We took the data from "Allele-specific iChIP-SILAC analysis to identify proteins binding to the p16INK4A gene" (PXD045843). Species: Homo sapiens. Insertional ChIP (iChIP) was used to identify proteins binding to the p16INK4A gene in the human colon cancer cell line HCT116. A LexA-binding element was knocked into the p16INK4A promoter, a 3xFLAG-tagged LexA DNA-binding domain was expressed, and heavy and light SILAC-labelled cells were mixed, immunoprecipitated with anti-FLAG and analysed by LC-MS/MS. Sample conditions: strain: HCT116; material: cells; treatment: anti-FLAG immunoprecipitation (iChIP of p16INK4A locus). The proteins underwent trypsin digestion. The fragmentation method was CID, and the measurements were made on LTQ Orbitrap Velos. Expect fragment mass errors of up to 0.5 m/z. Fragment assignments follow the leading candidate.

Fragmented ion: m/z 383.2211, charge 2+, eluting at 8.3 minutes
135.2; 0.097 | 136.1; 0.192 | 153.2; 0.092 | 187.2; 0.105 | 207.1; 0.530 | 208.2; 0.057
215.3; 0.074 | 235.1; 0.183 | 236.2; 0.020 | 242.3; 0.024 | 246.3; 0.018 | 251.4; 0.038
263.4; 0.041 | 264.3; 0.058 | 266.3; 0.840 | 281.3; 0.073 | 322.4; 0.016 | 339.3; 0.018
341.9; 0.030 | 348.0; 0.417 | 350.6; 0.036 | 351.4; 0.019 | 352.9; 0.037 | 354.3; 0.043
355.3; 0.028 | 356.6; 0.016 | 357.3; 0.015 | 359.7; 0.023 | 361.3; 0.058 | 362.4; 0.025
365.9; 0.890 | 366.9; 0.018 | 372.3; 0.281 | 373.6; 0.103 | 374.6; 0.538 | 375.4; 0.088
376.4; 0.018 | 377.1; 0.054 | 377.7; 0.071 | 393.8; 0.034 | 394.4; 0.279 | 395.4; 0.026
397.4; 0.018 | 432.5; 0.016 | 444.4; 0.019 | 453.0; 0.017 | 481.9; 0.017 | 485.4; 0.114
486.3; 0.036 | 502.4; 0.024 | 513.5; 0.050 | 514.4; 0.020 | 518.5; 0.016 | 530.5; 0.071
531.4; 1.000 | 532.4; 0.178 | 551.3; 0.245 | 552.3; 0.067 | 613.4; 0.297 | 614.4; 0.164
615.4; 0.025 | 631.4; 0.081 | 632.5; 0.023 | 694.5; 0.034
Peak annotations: 531.4 -> y5 | 266.3 -> y2 | 374.6 -> precursor-H2O 2+ | 207.1 -> a2 | 348.0 -> y6 2+ | 613.4 -> b6 | 372.3 -> b3 | 394.4 -> y4 | 136.1 -> imm(Y) | 235.1 -> b2 | 532.4 -> y5 isotope | 135.2 -> y1-H2O | 153.2 -> y1 | 354.3 -> b3-H2O | 694.5 -> y6 | 395.4 -> y4 isotope
Possible sequences:
#1 AYHAGLK(+6.02) (firm)
Modified residues: a heavy SILAC label on K7; Theoretical neutral mass: 764.4277 Da; Precursor error: -0.0 ppm; Intensity explained: 62%; Backbone bonds with an ion: 5 of 6; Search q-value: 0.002; Source protein: ATP-dependent DNA helicase Q5 (RECQL5, O94762); Protein positions: 288-294; Precursor neutral mass: 764.428 Da